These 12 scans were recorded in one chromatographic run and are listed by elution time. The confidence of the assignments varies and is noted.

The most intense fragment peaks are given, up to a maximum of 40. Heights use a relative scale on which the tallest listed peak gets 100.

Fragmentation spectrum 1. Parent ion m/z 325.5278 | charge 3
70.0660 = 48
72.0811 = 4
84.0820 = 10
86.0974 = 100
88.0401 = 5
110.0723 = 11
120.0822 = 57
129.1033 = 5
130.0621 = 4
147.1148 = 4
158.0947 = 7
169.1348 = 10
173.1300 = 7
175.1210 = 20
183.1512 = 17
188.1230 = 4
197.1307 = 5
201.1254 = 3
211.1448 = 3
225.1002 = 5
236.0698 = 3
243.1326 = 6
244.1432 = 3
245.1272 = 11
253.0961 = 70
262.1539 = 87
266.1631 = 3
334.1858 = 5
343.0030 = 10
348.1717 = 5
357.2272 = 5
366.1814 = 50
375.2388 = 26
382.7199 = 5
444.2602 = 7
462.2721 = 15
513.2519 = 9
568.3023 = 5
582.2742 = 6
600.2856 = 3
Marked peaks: -
Best candidate: not identified

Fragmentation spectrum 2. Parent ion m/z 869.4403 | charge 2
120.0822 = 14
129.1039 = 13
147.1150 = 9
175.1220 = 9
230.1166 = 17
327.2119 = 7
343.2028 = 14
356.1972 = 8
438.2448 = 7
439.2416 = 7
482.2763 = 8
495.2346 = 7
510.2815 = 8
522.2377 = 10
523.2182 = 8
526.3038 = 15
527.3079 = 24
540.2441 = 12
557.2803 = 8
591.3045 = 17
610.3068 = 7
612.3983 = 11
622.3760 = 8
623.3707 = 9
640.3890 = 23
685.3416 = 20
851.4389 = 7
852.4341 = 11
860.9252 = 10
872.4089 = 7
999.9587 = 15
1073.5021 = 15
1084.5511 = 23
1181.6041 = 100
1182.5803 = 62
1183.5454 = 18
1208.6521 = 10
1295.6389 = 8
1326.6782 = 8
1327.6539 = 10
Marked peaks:
m/z 120.0822: F immonium
m/z 129.1039: y1-H2O
m/z 147.1150: y1
m/z 356.1972: b4
m/z 482.2763: y4
m/z 540.2441: b6-NH3
m/z 557.2803: b6
m/z 591.3045: y10²⁺
m/z 860.9252: precursor-NH3²⁺
m/z 1084.5511: y9
m/z 1181.6041: y10
m/z 1295.6389: y11
Best candidate: LGANSNPPEFTQTAYK, 90%
Chemical formula: C77H116N20O26 | Monoisotopic mass: 1736.8370 Da | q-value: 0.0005 | From protein: Protocadherin Fat 1 (FAT1, Q14517) | Organism: Homo sapiens | Peptide ends: one end was not made by the enzyme | Order not shown by the fragments: L1-N4, P8-Q12, T13-Y15

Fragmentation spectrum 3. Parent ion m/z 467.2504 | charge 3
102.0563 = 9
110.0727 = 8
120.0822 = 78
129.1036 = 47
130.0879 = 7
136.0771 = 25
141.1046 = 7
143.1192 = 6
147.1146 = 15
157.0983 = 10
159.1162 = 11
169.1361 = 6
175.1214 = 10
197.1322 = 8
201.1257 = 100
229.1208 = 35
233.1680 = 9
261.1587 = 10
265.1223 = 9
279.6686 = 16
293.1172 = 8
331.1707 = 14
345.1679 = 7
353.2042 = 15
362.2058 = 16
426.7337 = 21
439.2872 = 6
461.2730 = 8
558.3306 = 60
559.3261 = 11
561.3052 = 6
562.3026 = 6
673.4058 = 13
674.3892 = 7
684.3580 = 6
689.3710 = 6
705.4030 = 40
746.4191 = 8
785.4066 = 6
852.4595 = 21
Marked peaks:
m/z 102.0563: E immonium
m/z 110.0727: H immonium
m/z 129.1036: a2
m/z 136.0771: Y immonium
m/z 157.0983: b2
m/z 175.1214: y1
m/z 426.7337: y7²⁺
m/z 684.3580: y5
m/z 852.4595: y7
Best candidate: GVEYVPAC(+57.02)LVHR, 40%; alternatively something unlisted, 60%

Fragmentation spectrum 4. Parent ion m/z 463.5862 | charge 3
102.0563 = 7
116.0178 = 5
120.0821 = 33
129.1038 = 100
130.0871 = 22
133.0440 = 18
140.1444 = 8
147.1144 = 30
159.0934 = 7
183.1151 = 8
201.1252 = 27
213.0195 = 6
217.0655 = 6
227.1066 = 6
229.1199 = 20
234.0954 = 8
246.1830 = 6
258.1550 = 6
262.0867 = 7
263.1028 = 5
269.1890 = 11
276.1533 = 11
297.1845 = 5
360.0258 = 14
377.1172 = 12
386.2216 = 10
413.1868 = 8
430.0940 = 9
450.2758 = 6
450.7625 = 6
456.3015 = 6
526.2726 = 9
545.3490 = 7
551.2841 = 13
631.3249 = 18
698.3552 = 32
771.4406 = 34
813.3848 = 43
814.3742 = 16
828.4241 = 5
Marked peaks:
m/z 102.0563: E immonium
m/z 129.1038: y1-H2O
m/z 130.0871: y1-NH3
m/z 133.0440: a1
m/z 147.1144: y1
m/z 159.0934: W immonium
m/z 234.0954: a2
m/z 246.1830: y2
m/z 262.0867: b2
m/z 377.1172: b3
m/z 386.2216: y6²⁺
m/z 413.1868: PEW internal
m/z 450.2758: y7²⁺
m/z 526.2726: PEWL internal
m/z 545.3490: y4
m/z 771.4406: y6
Best candidate: C(+57.02)TDIKPEWLVK, 99%
Chemical formula: C63H101N15O18S | Monoisotopic mass: 1387.7170 Da | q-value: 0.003 | From protein: ATP-dependent RNA helicase DHX15 (DHX15, O43143) | Organism: Homo sapiens | Peptide ends: one end was not made by the enzyme | Order not shown by the fragments: C1-T2, P6-E7, W8-L9

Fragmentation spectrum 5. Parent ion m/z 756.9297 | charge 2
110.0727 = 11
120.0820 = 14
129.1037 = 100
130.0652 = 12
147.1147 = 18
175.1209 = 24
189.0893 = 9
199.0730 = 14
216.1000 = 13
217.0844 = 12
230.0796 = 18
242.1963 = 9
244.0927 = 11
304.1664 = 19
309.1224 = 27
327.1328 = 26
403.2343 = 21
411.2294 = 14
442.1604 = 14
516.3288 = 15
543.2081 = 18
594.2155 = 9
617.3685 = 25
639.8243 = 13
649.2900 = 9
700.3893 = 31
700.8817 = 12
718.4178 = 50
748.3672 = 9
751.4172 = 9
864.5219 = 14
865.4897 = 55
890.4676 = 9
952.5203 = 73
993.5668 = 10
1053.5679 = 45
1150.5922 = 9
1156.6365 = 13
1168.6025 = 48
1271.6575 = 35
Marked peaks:
m/z 129.1037: y1-H2O
m/z 147.1147: y1
m/z 411.2294: y3
m/z 700.3893: y11²⁺
m/z 864.5219: y7
m/z 890.4676: b7
m/z 993.5668: y8
m/z 1156.6365: y9
m/z 1271.6575: y10
Best candidate: IKDYELQLVTYK, 99%
Chemical formula: C71H113N15O21 | Monoisotopic mass: 1511.8235 Da | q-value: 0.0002 | From protein: Plectin (PLEC, Q15149) | Organism: Homo sapiens | Peptide ends: one end was not made by the enzyme | Order not shown by the fragments: L6-Q7, L8-V9, T10-Y11

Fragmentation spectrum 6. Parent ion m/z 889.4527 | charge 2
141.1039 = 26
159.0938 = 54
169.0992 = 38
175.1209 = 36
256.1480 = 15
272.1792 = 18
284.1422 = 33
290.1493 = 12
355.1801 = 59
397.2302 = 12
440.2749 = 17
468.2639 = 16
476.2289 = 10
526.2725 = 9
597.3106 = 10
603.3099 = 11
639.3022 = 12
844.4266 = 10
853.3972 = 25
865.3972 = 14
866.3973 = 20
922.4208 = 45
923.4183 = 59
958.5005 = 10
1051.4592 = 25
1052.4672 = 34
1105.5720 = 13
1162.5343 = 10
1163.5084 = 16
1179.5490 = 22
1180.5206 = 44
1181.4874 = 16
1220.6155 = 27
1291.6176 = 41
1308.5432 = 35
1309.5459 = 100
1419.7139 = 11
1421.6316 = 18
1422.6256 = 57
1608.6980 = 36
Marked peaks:
m/z 175.1209: y1
m/z 290.1493: y2
m/z 603.3099: y5
m/z 958.5005: y8
m/z 1105.5720: y9
m/z 1220.6155: y10
m/z 1291.6176: y11
m/z 1419.7139: y12
Best candidate: LSSAQADFNQLAELDR, 90%
Chemical formula: C75H120N22O28 | Monoisotopic mass: 1776.8642 Da | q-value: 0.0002 | From protein: Spectrin alpha chain, non-erythrocytic 1 (SPTAN1, Q13813) | Organism: Homo sapiens | Peptide ends: one end was not made by the enzyme | Order not shown by the fragments: L1-A4, N9-L11, A12-L14

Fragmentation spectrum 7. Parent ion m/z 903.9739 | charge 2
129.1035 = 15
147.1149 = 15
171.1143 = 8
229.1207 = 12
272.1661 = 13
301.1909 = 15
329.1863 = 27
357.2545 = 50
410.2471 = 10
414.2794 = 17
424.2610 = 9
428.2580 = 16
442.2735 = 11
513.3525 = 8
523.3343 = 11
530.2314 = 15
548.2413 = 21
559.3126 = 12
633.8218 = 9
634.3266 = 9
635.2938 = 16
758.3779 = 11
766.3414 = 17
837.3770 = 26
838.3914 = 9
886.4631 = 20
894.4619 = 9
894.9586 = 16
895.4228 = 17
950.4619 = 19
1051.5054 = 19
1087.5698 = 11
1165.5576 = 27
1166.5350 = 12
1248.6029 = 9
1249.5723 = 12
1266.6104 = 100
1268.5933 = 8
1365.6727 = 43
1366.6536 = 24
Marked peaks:
m/z 129.1035: y1-H2O
m/z 147.1149: y1
m/z 171.1143: b2
m/z 272.1661: b3
m/z 301.1909: a4
m/z 329.1863: b4
m/z 414.2794: a5
m/z 424.2610: b5-H2O
m/z 428.2580: LVTN internal
m/z 442.2735: b5
m/z 523.3343: b6-H2O
m/z 635.2938: y5
m/z 766.3414: y6
m/z 837.3770: y7
m/z 894.9586: precursor-H2O²⁺
m/z 950.4619: y8
m/z 1051.5054: y9
m/z 1165.5576: y10
m/z 1248.6029: y11-H2O
m/z 1249.5723: y11-NH3
m/z 1266.6104: y11
m/z 1365.6727: y12
Best candidate: IGTGLVTNTLAMTEEEK, 99%
Chemical formula: C76H131N19O29S | Monoisotopic mass: 1805.9081 Da | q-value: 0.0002 | From protein: Elongation factor Tu, mitochondrial (TUFM, P49411) | Organism: Homo sapiens | Peptide ends: one end was not made by the enzyme | Order not shown by the fragments: I1-G2, T13-E16

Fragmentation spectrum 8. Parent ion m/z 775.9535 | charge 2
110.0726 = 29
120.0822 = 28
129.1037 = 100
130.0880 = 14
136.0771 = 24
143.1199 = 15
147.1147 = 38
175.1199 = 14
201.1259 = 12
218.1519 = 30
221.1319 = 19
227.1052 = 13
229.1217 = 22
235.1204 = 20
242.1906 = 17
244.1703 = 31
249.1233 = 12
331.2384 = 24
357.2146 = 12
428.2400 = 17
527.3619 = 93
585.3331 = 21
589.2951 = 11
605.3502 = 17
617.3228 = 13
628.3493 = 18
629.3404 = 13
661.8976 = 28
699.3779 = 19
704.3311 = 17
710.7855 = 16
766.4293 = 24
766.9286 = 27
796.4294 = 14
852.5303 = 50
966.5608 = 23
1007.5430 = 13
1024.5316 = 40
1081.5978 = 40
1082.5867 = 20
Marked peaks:
m/z 129.1037: y1-H2O
m/z 130.0880: y1-NH3
m/z 147.1147: y1
m/z 201.1259: a2
m/z 218.1519: y2
m/z 229.1217: b2
m/z 242.1906: LK internal
m/z 331.2384: y3
m/z 527.3619: y5
m/z 585.3331: b5
m/z 605.3502: y11²⁺
m/z 661.8976: y12²⁺
m/z 699.3779: b6
m/z 796.4294: b7
m/z 852.5303: y8
m/z 966.5608: y9
m/z 1024.5316: b9
m/z 1081.5978: y10
Best candidate: LDLKDNPLDPVLAK, 99%
Chemical formula: C70H119N17O22 | Monoisotopic mass: 1549.8716 Da | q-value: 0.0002 | From protein: Leucine-rich repeat-containing protein 59 (LRRC59, Q96AG4) | Organism: Homo sapiens | Peptide ends: one end was not made by the enzyme | Order not shown by the fragments: L1-D2, L8-D9, P10-V11

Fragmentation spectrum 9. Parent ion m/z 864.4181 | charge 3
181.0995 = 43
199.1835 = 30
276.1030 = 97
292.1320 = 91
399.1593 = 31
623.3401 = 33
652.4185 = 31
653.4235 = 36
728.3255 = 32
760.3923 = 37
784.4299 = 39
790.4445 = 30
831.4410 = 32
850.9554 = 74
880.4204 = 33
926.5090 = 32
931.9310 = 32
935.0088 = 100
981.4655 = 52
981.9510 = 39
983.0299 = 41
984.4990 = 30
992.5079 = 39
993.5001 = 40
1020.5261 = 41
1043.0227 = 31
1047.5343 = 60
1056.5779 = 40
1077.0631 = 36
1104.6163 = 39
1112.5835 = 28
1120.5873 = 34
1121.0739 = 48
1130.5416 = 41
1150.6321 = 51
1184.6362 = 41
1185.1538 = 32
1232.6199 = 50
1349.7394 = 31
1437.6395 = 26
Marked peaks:
m/z 623.3401: y5
m/z 760.3923: y6
m/z 831.4410: y7
m/z 931.9310: y16²⁺
m/z 981.4655: y17²⁺
m/z 1047.5343: y9
Best candidate: DKDASIVGFFDDSFSEAHSEFLK, 60%; alternatively something unlisted, 40%

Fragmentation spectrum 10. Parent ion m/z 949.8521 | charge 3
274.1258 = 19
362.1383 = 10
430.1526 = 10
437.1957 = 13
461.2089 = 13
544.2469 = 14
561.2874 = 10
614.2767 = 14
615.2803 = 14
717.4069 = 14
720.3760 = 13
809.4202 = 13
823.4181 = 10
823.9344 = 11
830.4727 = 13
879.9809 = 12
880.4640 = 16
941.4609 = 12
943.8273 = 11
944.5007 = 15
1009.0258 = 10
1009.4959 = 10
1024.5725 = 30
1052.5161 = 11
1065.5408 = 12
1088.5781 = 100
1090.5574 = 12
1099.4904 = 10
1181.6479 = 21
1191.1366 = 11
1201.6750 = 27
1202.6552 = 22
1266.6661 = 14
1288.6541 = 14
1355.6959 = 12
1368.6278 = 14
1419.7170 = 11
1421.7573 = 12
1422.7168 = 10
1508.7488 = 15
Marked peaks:
m/z 717.4069: y6
m/z 823.4181: b15²⁺
m/z 879.9809: b16²⁺
m/z 943.8273: precursor-NH3³⁺
m/z 944.5007: b17²⁺
m/z 1009.0258: b18²⁺
m/z 1065.5408: b19²⁺
m/z 1088.5781: y9
m/z 1201.6750: y10
m/z 1266.6661: y22²⁺
m/z 1421.7573: b13
Best candidate: GEQPPFRPSLALQSHLEELGLLMQR isolated at M+1, 90%
Chemical formula: C126H204N36O37S | Monoisotopic mass: 2845.4909 Da | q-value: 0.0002 | From protein: Atrial natriuretic peptide receptor 1 (NPR1, P16066) | Organism: Homo sapiens | Order not shown by the fragments: G1-Q3, P4-Q13, S14-H15, G20-R25

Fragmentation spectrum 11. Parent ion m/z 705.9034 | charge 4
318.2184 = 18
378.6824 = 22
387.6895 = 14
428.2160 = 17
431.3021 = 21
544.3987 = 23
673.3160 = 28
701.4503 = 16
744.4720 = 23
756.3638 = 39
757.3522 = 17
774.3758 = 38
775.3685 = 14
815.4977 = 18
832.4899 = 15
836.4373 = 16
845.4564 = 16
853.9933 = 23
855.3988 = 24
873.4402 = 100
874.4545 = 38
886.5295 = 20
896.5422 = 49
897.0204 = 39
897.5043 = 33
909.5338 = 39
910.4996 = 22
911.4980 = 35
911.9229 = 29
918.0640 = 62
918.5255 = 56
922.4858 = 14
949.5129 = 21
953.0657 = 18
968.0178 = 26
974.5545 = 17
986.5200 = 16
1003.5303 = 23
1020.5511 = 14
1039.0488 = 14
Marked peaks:
m/z 318.2184: y2
m/z 378.6824: b7-H2O²⁺
m/z 387.6895: b7²⁺
m/z 428.2160: b8-H2O²⁺
m/z 431.3021: y3
m/z 673.3160: b6
m/z 744.4720: y6
m/z 756.3638: b7-H2O
m/z 774.3758: b7
m/z 815.4977: y7
m/z 853.9933: y16²⁺
m/z 873.4402: b8
m/z 886.5295: y8
m/z 968.0178: b19²⁺
m/z 974.5545: y19²⁺
m/z 986.5200: b9
m/z 1003.5303: b20²⁺
m/z 1039.0488: b21²⁺
Best candidate: SKDDQVTVIGAGVTLHEALAAAELLK(+43.01)K, 35%; alternatively something unlisted, 65%

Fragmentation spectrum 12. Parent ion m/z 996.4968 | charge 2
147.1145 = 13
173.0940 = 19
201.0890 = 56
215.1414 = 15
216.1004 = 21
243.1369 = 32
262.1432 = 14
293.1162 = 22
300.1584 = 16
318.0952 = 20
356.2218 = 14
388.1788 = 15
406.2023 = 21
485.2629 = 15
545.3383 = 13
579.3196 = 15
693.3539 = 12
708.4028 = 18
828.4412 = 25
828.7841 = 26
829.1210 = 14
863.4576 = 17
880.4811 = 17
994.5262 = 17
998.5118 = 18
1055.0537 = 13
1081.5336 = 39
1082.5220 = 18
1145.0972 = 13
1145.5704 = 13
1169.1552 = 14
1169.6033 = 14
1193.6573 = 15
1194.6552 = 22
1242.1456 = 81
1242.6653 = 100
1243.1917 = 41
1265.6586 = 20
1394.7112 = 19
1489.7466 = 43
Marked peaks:
m/z 147.1145: y1
m/z 318.0952: b3
m/z 579.3196: y5
m/z 863.4576: y8-NH3
m/z 880.4811: y8
Best candidate: SDDAFNTTFISTIGIDFK, 40%; alternatively something unlisted, 60%

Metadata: Organism: Homo sapiens. The sample: strain: HK-2; material: cells. Protein cleavage by trypsin. Acquisition: HCD on Q Exactive.